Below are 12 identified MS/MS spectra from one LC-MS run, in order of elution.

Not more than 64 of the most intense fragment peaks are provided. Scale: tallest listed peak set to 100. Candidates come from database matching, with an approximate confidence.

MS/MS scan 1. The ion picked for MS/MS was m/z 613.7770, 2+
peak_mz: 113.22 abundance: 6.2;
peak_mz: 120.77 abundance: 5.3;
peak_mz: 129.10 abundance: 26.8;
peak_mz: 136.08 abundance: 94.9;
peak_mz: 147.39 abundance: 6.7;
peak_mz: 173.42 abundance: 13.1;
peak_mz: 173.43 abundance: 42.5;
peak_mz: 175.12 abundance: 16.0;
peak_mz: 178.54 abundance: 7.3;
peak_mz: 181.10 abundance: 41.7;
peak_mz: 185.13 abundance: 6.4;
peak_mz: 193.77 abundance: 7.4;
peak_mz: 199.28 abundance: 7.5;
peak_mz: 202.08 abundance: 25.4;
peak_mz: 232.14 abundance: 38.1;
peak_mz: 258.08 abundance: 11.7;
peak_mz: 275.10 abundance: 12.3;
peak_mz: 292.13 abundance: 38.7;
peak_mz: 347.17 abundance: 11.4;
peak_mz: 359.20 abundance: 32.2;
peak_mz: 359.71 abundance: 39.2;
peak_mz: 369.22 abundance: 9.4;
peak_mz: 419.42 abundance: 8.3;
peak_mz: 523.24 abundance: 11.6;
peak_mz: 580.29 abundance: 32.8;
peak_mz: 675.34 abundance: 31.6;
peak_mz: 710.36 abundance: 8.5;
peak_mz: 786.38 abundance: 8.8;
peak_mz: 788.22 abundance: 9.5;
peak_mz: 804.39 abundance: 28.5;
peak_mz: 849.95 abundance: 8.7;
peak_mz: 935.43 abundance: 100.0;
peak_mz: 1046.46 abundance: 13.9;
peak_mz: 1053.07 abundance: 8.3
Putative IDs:
1. YQMESLQDGR - 0.99
Annotation:
175.12  y1
232.14  y2
347.17  y3
675.34  y6
804.39  y7
935.43  y8
292.13  b2
786.38  y7-H2O
1046.46  y9-NH3
523.24  y9-H2O 2+
275.10  b2-NH3
136.08  imm(Y)

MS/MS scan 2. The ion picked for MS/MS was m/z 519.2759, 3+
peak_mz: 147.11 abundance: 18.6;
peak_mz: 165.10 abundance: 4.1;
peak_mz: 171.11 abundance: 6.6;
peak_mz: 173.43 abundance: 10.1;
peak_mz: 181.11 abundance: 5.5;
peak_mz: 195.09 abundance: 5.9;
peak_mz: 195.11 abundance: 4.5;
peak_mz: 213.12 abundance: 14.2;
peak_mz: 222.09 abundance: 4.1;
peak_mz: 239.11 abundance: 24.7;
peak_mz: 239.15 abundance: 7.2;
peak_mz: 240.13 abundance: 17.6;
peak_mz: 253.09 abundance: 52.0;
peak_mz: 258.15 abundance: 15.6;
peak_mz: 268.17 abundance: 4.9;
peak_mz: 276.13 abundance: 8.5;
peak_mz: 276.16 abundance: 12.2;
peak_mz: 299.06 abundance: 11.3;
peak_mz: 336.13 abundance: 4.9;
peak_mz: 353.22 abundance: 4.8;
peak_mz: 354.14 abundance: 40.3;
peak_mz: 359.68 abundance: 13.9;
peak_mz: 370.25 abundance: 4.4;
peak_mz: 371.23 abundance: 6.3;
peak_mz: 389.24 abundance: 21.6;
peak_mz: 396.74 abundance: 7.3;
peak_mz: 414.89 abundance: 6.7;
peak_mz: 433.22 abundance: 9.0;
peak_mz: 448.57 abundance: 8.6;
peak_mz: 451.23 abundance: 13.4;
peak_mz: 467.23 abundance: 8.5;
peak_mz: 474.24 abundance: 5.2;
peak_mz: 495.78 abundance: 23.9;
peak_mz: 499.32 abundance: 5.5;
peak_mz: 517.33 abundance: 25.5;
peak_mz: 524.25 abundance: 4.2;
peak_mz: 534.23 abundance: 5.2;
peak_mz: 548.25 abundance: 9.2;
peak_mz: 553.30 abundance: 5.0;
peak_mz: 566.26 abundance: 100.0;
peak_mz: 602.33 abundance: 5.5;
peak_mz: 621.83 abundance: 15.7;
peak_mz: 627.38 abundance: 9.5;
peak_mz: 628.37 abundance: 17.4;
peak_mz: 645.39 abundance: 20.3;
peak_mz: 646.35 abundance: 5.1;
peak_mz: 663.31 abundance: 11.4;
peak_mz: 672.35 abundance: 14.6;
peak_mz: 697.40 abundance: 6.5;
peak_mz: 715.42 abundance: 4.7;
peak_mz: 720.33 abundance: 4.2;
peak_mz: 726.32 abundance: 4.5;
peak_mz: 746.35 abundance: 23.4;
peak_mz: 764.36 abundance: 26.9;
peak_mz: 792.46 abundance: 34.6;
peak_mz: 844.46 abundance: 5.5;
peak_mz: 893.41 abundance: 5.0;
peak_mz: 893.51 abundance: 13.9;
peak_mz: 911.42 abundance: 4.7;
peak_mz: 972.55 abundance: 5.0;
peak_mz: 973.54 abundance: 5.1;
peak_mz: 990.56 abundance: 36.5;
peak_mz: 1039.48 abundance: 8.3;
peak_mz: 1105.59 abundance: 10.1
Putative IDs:
1. (ac)-GLTHDPTFQKLEK - 0.99
Annotation:
147.11  y1
276.16  y2
389.24  y3
517.33  y4
645.39  y5
792.46  y6
396.74  y6 2+
893.51  y7
990.56  y8
495.78  y8 2+
1105.59  y9
553.30  y9 2+
621.83  y10 2+
414.89  y10 3+
672.35  y11 2+
448.57  y11 3+
213.12  b2
451.23  b4
566.26  b5
663.31  b6
764.36  b7
911.42  b8
1039.48  b9
258.15  y2-H2O
371.23  y3-H2O
499.32  y4-H2O
627.38  y5-H2O
628.37  y5-NH3
972.55  y8-H2O
973.54  y8-NH3
195.11  b2-H2O
433.22  b4-H2O
548.25  b5-H2O
746.35  b7-H2O
893.41  b8-H2O
239.11  internal TH
253.09  internal HD
276.13  internal FQ
336.13  internal THD-H2O
354.14  internal THD
370.25  internal QKL
467.23  internal LTHD
474.24  internal PTFQ
602.33  internal PTFQK
715.42  internal PTFQKL

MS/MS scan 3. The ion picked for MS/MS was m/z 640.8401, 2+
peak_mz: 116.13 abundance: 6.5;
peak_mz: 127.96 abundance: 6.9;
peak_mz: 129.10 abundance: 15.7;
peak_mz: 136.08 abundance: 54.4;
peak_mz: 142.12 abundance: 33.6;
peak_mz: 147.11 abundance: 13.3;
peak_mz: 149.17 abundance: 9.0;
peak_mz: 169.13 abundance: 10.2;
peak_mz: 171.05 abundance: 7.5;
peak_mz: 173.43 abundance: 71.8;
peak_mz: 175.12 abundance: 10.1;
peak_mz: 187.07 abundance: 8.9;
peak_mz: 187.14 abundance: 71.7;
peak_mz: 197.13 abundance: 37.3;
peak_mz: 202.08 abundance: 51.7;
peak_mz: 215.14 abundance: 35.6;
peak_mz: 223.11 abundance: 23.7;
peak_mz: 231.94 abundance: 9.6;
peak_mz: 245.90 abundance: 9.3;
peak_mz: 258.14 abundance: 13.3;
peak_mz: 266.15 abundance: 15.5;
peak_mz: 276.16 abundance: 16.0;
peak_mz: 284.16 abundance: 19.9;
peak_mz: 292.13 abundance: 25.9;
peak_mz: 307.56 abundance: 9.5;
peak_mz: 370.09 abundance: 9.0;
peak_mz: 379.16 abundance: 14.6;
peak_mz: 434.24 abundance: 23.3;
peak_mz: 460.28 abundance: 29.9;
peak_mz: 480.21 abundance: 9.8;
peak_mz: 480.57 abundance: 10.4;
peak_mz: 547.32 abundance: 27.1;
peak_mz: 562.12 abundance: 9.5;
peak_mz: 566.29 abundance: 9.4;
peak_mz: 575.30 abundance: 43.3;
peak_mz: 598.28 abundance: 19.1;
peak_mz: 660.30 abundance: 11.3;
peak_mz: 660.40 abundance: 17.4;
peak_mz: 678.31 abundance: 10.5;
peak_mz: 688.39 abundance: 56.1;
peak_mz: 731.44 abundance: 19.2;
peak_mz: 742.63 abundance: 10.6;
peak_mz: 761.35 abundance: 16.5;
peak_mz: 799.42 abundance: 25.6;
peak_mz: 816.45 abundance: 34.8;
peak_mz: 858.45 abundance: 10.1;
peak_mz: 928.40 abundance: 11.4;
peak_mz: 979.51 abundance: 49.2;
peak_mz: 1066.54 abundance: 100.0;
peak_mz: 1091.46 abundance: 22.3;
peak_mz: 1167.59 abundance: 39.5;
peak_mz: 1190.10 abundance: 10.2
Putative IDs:
1. ITSYQIDALEK - 0.99
Annotation:
147.11  y1
276.16  y2
460.28  y4
575.30  y5
688.39  y6
816.45  y7
979.51  y8
1066.54  y9
1167.59  y10
215.14  b2
129.10  y1-H2O
258.14  y2-H2O
799.42  y7-NH3
197.13  b2-H2O
284.16  b3-H2O
187.14  a2
187.07  internal DA
292.13  internal YQ
379.16  internal SYQ
480.21  internal TSYQ
136.08  imm(Y)
Apparently also in the isolation window: NSEPKDEGAYVALIGTTR, charge 3, m/z 640.99; its peaks: y1 175.12, y4 434.24, y5 547.32, y6 660.40, y7 731.44, b9 928.40, b10 1091.46

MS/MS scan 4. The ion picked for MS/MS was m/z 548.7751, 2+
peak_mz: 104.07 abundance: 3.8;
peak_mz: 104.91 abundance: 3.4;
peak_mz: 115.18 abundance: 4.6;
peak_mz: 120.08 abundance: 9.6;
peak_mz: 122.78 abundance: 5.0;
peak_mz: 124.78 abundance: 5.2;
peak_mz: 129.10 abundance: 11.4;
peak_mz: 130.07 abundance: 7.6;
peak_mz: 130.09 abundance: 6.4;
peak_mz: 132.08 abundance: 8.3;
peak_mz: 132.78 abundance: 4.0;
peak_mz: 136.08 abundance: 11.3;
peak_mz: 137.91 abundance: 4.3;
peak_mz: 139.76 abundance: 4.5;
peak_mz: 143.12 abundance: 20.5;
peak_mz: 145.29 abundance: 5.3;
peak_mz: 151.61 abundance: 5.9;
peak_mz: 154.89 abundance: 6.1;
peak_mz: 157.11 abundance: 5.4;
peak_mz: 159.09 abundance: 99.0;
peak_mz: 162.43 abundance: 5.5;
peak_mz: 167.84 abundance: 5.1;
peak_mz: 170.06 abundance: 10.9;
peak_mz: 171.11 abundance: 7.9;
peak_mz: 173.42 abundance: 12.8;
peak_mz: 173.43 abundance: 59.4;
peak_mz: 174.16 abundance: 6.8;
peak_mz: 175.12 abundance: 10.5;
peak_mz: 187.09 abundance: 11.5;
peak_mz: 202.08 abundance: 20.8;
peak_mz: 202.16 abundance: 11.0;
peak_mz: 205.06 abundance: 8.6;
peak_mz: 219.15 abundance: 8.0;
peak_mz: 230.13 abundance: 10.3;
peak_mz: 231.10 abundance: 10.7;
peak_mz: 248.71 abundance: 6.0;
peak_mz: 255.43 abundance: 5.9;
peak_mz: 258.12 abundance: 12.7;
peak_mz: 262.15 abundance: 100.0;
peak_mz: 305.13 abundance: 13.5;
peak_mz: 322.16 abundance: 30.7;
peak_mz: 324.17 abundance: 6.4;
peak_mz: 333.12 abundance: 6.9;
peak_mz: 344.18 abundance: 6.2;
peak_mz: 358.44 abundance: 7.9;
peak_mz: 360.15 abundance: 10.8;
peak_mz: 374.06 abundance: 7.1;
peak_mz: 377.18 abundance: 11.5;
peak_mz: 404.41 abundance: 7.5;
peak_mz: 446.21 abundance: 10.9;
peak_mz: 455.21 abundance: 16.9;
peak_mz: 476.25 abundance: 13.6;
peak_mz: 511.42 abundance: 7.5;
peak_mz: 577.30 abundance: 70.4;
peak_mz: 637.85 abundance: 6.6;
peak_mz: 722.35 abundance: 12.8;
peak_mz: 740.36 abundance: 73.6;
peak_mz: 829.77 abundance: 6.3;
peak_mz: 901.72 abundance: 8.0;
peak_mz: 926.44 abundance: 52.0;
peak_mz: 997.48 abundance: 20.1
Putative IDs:
1. VAWYTVDSR - 0.99
Annotation:
175.12  y1
262.15  y2
377.18  y3
476.25  y4
577.30  y5
740.36  y6
926.44  y7
997.48  y8
171.11  b2
157.11  y1-H2O
360.15  y3-NH3
722.35  y6-H2O
455.21  y7-NH3 2+
143.12  a2
230.13  internal AW-CO
258.12  internal AW
136.08  imm(Y)
159.09  imm(W)

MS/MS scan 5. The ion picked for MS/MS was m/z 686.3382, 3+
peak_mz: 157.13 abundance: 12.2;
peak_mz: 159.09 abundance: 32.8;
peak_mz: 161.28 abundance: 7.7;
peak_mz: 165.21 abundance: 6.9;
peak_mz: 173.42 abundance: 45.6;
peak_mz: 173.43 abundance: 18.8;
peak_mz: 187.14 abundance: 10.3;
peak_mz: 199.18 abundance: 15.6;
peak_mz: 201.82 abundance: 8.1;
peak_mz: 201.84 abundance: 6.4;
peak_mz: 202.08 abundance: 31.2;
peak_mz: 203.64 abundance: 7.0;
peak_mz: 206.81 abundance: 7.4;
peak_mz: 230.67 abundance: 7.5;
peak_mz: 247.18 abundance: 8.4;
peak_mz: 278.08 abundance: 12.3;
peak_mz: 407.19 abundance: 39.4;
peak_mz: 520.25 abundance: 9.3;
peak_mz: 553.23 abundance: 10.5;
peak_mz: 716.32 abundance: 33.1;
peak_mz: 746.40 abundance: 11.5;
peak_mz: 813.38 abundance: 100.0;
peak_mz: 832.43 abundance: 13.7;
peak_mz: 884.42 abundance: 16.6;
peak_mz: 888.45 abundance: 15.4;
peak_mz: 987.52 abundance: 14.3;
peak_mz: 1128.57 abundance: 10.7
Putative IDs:
1. IGKEEMTVVWAPPENDGGK - 0.90
Annotation:
716.32  y7
813.38  y8
407.19  y8 2+
884.42  y9
888.45  b8
987.52  b9
553.23  internal PPEND
159.09  imm(W)

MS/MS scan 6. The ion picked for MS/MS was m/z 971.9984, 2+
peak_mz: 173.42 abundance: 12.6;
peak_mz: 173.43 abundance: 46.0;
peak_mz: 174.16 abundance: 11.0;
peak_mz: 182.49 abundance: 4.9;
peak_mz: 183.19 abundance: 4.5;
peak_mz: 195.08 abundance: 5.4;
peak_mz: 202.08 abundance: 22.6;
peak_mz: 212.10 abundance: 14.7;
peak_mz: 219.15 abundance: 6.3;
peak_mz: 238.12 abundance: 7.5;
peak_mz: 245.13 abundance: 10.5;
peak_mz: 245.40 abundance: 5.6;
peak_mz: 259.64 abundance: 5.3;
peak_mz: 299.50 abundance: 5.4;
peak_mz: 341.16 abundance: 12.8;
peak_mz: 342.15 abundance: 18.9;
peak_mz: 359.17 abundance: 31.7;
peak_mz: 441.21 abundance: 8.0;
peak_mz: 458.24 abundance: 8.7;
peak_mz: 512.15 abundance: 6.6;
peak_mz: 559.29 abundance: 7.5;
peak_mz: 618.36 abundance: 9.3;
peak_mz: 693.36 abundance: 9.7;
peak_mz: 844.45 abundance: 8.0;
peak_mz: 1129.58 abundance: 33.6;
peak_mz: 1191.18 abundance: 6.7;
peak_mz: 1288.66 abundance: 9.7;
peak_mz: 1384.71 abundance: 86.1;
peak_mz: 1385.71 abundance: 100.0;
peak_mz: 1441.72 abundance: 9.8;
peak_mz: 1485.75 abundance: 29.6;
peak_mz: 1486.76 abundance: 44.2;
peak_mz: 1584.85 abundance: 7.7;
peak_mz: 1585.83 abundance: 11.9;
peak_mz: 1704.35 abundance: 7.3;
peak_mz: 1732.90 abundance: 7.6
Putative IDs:
1. NPFVTPSAPSTPEASAITR - 0.90
Annotation:
618.36  y6
844.45  y8
1129.58  y11
1384.71  y14
1485.75  y15
212.10  b2
359.17  b3
458.24  b4
559.29  b5
195.08  b2-NH3
341.16  b3-H2O
342.15  b3-NH3
441.21  b4-NH3
245.13  internal PF
1385.71  y14 13C
1486.76  y15 13C

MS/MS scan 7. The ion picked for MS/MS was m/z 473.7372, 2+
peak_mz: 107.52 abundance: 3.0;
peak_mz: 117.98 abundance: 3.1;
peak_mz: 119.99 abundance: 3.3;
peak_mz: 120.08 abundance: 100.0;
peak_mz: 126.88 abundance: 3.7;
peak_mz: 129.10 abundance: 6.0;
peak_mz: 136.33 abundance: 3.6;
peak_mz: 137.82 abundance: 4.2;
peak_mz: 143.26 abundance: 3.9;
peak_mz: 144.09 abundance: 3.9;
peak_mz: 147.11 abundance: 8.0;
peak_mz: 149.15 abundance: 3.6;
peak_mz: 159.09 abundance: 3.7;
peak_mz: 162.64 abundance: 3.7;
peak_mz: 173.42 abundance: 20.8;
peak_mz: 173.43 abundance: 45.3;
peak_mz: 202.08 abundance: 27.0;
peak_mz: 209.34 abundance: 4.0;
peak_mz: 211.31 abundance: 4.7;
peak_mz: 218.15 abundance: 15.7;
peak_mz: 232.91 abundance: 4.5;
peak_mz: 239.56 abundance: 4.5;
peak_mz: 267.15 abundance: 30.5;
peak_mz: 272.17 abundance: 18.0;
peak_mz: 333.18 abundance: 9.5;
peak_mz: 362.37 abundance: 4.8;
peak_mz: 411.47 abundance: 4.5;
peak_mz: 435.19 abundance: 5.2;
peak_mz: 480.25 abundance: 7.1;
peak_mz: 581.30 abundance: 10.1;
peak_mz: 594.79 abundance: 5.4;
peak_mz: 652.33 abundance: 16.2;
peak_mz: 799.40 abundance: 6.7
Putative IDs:
1. FFATFDAK - 0.99
Annotation:
147.11  y1
218.15  y2
333.18  y3
480.25  y4
581.30  y5
652.33  y6
799.40  y7
129.10  y1-H2O
267.15  a2
435.19  internal ATFD
120.08  imm(F)

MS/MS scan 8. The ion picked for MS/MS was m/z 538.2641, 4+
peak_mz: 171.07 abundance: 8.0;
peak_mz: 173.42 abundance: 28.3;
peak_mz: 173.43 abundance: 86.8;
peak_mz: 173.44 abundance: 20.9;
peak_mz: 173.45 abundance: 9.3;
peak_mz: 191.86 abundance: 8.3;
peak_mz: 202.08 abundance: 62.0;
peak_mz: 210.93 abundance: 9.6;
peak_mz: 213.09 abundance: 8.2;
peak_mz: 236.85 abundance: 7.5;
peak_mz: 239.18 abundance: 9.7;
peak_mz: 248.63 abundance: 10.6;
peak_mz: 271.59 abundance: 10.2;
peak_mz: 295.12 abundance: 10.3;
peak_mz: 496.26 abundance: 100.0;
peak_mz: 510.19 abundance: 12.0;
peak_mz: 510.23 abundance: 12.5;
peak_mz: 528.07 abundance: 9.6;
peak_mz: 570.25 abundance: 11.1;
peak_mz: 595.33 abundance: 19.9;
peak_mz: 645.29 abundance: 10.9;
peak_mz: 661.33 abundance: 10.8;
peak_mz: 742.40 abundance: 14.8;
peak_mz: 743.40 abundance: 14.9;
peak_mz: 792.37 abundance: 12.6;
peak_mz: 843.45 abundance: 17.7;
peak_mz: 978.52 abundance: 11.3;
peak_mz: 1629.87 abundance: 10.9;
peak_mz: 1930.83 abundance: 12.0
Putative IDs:
1. FGNKVDMDSALETFVPHSR - 0.90
Annotation:
496.26  y4
248.63  y4 2+
595.33  y5
742.40  y6
843.45  y7
661.33  b6
792.37  b7
645.29  b12-H2O 2+

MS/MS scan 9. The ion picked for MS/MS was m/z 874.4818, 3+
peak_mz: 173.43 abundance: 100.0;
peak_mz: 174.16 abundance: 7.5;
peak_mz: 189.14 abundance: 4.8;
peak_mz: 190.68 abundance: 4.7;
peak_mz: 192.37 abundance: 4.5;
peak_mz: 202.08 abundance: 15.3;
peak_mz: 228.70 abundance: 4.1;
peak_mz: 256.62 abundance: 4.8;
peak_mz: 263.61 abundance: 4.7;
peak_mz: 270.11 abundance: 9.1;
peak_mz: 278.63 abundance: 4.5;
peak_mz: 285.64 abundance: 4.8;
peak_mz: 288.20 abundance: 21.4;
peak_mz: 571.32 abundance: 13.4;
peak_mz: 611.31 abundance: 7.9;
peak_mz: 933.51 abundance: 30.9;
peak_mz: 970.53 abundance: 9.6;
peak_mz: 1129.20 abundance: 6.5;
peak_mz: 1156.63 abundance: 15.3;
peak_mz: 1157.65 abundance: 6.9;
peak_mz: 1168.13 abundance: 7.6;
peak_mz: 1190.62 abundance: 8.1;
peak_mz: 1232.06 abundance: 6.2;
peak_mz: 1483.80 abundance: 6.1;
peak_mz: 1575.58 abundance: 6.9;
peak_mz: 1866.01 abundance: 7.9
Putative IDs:
1. IKANVMVPGDIVEVSVGDKVPADIR - 0.90
Annotation:
288.20  y2
571.32  y5
970.53  y9
1156.63  y11
1483.80  y14
1866.01  y18
933.51  y18 2+
1190.62  y23 2+
270.11  internal PGD

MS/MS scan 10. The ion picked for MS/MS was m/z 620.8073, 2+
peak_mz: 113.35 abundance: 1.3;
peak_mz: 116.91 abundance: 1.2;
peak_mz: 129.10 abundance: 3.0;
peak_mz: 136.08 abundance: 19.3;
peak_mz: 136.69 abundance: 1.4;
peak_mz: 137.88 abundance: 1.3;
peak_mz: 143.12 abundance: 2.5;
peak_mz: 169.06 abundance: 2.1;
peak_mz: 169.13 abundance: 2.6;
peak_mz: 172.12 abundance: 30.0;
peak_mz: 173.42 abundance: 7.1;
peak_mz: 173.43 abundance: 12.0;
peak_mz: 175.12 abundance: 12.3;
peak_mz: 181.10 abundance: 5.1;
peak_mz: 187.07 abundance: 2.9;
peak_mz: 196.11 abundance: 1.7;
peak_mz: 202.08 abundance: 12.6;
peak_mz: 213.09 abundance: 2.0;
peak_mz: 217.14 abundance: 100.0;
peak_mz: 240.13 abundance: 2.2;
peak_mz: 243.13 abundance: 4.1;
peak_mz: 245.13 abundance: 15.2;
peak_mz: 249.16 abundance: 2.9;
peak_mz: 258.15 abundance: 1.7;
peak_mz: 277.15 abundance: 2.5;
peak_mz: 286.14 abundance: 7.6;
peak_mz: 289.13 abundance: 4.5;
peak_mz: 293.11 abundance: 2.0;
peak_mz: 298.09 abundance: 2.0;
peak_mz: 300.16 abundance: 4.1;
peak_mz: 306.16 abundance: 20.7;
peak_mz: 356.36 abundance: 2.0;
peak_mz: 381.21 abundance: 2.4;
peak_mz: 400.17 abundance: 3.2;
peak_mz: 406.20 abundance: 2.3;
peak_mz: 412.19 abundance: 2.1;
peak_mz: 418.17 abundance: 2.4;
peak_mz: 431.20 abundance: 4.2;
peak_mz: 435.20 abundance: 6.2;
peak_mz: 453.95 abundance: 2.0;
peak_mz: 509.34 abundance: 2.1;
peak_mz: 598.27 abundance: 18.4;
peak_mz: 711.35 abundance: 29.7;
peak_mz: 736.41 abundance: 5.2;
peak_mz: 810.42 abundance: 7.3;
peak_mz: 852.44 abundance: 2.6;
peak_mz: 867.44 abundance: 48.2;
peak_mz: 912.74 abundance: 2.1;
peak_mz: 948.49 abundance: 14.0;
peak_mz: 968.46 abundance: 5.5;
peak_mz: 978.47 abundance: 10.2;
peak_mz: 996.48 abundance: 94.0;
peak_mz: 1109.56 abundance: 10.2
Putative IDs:
1. MIEGVIYEMR - 0.99
Annotation:
175.12  y1
306.16  y2
435.20  y3
598.27  y4
711.35  y5
810.42  y6
867.44  y7
996.48  y8
1109.56  y9
245.13  b2
431.20  b4
289.13  y2-NH3
418.17  y3-NH3
978.47  y8-H2O
217.14  a2
169.06  internal EG-H2O
187.07  internal EG
243.13  internal IE
249.16  internal IY-CO
277.15  internal IY
286.14  internal EGV
293.11  internal YE
300.16  internal IEG
406.20  internal IYE
136.08  imm(Y)

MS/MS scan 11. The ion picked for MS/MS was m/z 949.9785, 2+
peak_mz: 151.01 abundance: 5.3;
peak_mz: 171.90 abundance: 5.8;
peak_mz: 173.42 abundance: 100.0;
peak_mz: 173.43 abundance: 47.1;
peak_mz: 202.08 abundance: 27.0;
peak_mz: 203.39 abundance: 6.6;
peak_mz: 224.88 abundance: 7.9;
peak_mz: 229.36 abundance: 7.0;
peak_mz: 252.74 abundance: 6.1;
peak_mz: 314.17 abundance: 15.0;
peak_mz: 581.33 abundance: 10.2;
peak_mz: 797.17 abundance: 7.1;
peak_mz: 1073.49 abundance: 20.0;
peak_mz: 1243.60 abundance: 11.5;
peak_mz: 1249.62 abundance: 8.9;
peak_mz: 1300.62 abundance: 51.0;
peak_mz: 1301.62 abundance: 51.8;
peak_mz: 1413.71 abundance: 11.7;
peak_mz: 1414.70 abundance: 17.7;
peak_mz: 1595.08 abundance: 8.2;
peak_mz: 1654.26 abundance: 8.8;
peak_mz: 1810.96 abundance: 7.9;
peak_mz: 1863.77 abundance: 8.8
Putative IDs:
1. ALEATIGGLTTGEEYAFR - 0.90
Annotation:
1073.49  y9
1243.60  y11
1300.62  y12
1413.71  y13
314.17  b3
581.33  b6-H2O
1301.62  y12 13C
1414.70  y13 13C

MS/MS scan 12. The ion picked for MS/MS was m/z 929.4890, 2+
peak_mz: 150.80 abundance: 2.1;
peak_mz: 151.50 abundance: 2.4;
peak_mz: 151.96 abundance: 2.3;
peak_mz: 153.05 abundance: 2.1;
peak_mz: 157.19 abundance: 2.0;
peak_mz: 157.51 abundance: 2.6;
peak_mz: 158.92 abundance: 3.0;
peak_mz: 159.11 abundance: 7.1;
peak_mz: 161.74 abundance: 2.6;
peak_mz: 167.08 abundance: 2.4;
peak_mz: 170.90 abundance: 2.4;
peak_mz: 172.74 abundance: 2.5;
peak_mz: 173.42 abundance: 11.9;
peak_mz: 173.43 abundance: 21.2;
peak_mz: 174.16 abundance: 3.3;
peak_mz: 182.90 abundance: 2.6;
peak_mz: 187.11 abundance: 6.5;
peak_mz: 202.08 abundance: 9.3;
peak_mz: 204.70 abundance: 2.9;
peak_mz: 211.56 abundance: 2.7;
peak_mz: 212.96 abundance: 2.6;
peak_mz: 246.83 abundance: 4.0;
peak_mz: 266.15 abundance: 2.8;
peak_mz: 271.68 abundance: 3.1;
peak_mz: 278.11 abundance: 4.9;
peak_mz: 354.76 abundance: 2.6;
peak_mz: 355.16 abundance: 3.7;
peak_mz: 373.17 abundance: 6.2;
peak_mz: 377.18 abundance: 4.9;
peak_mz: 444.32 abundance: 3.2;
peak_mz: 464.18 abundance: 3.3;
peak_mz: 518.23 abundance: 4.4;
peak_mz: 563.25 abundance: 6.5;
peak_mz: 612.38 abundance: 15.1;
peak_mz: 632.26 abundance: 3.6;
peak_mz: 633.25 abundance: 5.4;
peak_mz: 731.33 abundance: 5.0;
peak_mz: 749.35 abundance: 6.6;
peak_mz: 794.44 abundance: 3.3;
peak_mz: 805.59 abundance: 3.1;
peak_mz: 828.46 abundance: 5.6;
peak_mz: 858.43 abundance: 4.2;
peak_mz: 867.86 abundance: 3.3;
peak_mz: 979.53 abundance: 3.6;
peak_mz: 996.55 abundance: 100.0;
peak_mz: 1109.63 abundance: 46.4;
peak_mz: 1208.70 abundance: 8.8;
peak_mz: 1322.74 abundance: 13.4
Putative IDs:
1. SVADYNVLPATDNPLLR - 0.99
Annotation:
612.38  y5
828.46  y7
996.55  y9
1109.63  y10
1208.70  y11
1322.74  y12
187.11  b2
373.17  b4
749.35  b7
979.53  y9-NH3
355.16  b4-H2O
518.23  b5-H2O
632.26  b6-H2O
633.25  b6-NH3
731.33  b7-H2O
159.11  a2
278.11  internal YN
377.18  internal YNV
464.18  internal ADYN

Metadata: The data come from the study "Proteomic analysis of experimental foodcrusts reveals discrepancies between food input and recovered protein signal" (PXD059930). The protease used was trypsin. Precursors were fragmented using HCD; instrument: Orbitrap Fusion.